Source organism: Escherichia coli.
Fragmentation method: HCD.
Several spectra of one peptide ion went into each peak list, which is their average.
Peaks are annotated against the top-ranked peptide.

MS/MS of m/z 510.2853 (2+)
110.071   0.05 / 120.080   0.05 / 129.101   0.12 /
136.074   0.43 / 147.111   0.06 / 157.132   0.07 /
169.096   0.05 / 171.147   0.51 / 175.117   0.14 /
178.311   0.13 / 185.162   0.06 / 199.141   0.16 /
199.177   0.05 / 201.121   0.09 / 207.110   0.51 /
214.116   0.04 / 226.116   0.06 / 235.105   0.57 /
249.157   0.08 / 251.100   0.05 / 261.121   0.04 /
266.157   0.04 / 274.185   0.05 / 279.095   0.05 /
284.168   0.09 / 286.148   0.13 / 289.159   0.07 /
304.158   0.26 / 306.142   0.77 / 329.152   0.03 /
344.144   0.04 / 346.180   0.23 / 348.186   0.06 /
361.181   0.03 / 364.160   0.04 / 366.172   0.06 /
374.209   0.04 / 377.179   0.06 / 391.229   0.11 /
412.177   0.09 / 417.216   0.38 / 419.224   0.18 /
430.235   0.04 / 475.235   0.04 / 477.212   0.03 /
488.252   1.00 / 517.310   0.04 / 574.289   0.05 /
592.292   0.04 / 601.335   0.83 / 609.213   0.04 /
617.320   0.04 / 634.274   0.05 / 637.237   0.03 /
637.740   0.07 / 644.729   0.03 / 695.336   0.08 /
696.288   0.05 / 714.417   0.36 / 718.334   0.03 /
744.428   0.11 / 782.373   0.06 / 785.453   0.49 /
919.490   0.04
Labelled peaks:
136.074	Y immonium
175.117	y(1)
207.110	a(2)
235.105	b(2)
289.159	y(3)
306.142	b(3)
329.152	y(4)-NH3
346.180	y(4)
348.186	int(YAL)
391.229	a(4)
417.216	y(5)
419.224	b(4)
488.252	y(6)
601.335	y(7)
714.417	y(8)
785.453	y(9)
Best hit: AYALIAAGGGR
Confidence: almost certain
PTMs: none
Monoisotopic mass: 1018.5560 Da
Explained intensity: 64%
Cleavages seen: 8 of 10